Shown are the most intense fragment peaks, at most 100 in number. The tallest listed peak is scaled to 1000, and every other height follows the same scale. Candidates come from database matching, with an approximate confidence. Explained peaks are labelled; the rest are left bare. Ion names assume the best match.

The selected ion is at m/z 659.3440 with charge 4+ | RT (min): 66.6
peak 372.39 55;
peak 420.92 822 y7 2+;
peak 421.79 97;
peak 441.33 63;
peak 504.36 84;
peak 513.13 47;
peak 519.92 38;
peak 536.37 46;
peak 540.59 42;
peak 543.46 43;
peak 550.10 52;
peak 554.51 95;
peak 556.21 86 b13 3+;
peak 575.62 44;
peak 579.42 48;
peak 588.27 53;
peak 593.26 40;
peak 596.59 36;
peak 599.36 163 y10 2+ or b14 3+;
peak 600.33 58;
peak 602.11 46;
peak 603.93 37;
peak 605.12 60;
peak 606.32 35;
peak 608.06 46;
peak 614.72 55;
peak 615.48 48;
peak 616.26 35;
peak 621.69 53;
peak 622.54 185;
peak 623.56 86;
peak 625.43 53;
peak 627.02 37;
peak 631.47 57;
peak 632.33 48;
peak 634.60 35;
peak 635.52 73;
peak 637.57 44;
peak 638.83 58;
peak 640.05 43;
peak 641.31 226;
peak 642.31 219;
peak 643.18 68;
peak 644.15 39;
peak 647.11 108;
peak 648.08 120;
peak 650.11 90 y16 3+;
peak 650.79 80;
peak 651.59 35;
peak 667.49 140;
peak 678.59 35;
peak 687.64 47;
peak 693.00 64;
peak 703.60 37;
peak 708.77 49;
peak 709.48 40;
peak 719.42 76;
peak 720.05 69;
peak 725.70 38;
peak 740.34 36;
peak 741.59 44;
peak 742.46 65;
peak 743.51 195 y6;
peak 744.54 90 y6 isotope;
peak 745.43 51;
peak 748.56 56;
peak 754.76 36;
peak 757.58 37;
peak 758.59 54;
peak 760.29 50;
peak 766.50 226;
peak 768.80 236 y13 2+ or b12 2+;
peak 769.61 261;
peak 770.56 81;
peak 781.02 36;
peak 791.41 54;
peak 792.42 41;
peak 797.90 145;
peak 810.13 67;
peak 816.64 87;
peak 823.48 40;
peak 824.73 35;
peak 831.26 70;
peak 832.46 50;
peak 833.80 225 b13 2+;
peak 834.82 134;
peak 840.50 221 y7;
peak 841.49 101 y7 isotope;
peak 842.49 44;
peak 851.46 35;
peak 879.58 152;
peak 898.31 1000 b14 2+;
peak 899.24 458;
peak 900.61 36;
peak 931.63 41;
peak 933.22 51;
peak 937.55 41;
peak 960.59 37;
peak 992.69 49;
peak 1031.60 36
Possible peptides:
- KMLQWKPWEPLVEEPPANQWK 0.99
Chemical formula: C125H184N30O31S
Precursor mass error: +0.2 ppm
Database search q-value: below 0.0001
Order not shown by the fragments: K1-W5, K6-E13, P16-K21

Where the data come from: Organism of origin: Rattus norvegicus. Neonatal rat cardiomyocytes were transfected with pre-miR-132 or a negative control miRNA to study how miR-132 overexpression changes the membrane proteome. The proteomic data support a larger study of antimiR-132 as a heart failure therapy. Recorded for this sample: material: neonatal rat cardiomyocytes, membrane protein fraction. Digestion: trypsin. The peptides were measured on Orbitrap Fusion Lumos. Fragment masses are of low resolution, good to about 0.5 m/z.